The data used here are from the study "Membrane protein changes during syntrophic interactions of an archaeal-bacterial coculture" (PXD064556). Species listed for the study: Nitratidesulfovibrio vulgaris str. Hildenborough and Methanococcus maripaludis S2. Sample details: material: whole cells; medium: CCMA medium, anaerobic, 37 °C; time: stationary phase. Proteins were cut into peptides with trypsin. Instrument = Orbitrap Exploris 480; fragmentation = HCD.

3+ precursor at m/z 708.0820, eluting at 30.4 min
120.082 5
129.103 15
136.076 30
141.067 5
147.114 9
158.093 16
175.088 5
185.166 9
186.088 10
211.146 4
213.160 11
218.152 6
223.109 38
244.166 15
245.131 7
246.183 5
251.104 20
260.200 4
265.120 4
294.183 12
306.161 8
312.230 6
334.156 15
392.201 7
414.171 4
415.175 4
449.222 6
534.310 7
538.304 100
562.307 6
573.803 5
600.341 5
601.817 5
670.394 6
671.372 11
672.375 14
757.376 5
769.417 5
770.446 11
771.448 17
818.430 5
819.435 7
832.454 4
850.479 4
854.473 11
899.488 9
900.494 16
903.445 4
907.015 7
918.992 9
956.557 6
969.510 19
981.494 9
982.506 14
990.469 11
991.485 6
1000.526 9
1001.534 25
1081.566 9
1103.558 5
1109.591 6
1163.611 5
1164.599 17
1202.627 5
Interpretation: LPVLDGNGKLIGIVSDRDIK, strong, 90%
Calculated mass: 2121.2158 Da
Precursor mass error: +4.0 ppm
Explained intensity: 9%
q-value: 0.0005
Protein's organism: Nitratidesulfovibrio vulgaris
Precursor neutral mass: 2121.224 Da
Explained peaks:
  147.114 y1 +K
  260.200 y2 +I
  832.454 y7
  850.479 y16(2+)
  907.015 y17(2+) +L
  956.557 y18(2+) +V
  211.146 b2 +LP
  129.103 y1-18
  670.394 y12-17(2+)
Likely co-fragmented peptide: SYYTEVAENLPK (2+), giving y2 244.166, b2 251.104, b3 414.171, y5 600.341, y7 770.446, y8 899.488, y10 1163.611